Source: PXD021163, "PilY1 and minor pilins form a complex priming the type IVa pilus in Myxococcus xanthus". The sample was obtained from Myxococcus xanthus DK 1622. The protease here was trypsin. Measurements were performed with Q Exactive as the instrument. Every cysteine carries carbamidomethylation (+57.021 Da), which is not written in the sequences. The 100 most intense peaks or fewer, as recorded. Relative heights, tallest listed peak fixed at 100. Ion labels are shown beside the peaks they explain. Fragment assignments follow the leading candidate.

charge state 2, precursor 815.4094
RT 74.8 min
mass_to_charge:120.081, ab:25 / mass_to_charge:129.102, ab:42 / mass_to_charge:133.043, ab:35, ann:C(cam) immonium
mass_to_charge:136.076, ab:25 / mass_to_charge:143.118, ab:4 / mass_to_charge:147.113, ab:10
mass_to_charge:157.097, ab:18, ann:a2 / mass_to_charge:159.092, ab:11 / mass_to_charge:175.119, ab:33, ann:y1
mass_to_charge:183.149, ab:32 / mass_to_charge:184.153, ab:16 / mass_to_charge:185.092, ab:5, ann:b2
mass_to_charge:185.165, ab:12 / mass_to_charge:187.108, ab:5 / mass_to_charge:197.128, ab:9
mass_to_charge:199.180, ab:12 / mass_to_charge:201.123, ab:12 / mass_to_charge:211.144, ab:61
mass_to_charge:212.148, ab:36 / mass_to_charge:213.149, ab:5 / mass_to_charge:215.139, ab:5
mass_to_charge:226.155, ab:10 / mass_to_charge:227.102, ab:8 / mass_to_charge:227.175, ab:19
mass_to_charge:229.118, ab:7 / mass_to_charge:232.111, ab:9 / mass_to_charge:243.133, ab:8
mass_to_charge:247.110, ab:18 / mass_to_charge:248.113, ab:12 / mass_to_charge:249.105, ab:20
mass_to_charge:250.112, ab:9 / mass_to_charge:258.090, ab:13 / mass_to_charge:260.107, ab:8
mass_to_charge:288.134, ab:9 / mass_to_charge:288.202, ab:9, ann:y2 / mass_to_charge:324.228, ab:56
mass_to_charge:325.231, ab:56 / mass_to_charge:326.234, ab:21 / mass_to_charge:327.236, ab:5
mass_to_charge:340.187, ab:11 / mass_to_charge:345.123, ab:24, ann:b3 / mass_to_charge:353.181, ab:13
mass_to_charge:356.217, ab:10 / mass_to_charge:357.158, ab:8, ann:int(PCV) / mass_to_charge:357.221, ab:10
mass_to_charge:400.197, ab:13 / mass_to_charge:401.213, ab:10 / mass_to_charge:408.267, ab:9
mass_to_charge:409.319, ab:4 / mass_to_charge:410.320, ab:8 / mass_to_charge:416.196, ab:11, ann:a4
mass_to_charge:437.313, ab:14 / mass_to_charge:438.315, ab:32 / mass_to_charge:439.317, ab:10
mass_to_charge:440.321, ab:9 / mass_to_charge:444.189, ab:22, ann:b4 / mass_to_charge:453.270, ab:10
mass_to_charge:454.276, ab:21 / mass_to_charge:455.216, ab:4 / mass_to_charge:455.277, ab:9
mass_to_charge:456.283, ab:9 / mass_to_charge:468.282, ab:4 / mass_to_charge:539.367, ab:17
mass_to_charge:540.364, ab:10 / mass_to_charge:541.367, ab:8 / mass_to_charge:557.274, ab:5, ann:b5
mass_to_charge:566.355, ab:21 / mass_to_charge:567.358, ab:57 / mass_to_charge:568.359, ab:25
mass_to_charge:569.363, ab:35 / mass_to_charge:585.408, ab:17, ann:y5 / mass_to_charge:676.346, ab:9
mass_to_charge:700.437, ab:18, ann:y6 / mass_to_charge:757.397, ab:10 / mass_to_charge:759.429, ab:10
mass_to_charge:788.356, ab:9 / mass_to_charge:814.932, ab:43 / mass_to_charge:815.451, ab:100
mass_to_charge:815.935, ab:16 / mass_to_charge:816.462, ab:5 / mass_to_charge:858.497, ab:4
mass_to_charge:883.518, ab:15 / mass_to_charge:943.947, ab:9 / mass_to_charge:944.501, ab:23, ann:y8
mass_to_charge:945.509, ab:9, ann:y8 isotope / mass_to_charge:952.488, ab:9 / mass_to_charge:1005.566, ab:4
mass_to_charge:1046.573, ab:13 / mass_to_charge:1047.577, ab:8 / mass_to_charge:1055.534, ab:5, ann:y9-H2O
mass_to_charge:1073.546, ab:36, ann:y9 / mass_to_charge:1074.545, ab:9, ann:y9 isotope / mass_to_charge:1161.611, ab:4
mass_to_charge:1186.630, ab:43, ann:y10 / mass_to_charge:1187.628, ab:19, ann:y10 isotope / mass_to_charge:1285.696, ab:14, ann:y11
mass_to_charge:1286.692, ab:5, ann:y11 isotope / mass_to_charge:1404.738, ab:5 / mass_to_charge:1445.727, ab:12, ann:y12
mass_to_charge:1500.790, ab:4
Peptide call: SPCVLEEDDLAILR
Estimated probability: 99%
Modified residues: only the fixed ones | Elemental formula: C69H116N18O25S | Mass error: -2.3 ppm | Bonds covered: 9 of 13 | From protein: Protein arginine N-methyltransferase domain-containing protein (MXAN_4412, Q1D440) | Residues: 56-69 | Taxon: Myxococcus xanthus